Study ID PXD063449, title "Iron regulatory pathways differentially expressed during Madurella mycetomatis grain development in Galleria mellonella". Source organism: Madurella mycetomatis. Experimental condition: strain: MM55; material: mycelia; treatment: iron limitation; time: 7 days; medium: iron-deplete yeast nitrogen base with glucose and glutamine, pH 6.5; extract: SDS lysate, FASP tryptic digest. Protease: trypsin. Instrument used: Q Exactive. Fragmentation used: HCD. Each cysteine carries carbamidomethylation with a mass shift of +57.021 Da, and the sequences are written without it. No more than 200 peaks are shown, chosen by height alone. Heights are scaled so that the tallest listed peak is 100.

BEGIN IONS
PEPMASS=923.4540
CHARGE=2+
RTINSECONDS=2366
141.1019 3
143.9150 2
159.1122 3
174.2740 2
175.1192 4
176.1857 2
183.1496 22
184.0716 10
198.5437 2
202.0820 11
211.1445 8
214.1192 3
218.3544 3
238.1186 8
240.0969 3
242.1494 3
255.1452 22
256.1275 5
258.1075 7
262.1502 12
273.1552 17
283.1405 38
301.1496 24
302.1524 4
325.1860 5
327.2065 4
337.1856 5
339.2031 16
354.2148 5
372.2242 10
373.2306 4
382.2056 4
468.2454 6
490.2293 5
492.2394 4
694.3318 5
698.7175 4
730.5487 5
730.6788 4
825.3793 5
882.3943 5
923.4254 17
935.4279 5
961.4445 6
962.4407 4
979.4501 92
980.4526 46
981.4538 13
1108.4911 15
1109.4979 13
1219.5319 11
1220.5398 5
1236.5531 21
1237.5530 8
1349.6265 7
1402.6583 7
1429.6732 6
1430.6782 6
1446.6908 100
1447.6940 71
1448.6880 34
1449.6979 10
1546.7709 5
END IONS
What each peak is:
y1 175.1192
y2 262.1502
y4 492.2394
y6 694.3318
y7 825.3793
y8 882.3943
y9 979.4501
y9++ 490.2293
y10 1108.4911
y11 1236.5531
y12 1349.6265
y13 1446.6908
b3 202.0820
b4 301.1496
y9-H2O 961.4445
y11-NH3 1219.5319
y13-NH3 1429.6732
b3-H2O 184.0716
b4-H2O 283.1405
b5-H2O 382.2056
a4 273.1552
internal-PI-CO 183.1496
internal-PI 211.1445
internal-QE-H2O 240.0969
internal-IQ 242.1494
internal-QE 258.1075
internal-PIQ 339.2031
internal-PIQE 468.2454
b4 isotope 302.1524
y9-H2O isotope 962.4407
y9 isotope 980.4526
y9 2nd isotope 981.4538
y10 isotope 1109.4979
y11-NH3 isotope 1220.5398
y11 isotope 1237.5530
y13-NH3 isotope 1430.6782
y13 isotope 1447.6940
y13 2nd isotope 1448.6880
y13 3rd isotope 1449.6979
Ranking: {"GGSVVPIQEPGMTTTESR": 0.99}
Elemental formula: C76H128N22O29S
Calculated mass: 1844.8938 Da
Error: -0.2 ppm
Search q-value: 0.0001
From protein: alpha-glucosidase (MMYC01_206662, A0A175VX48)
Species: Madurella mycetomatis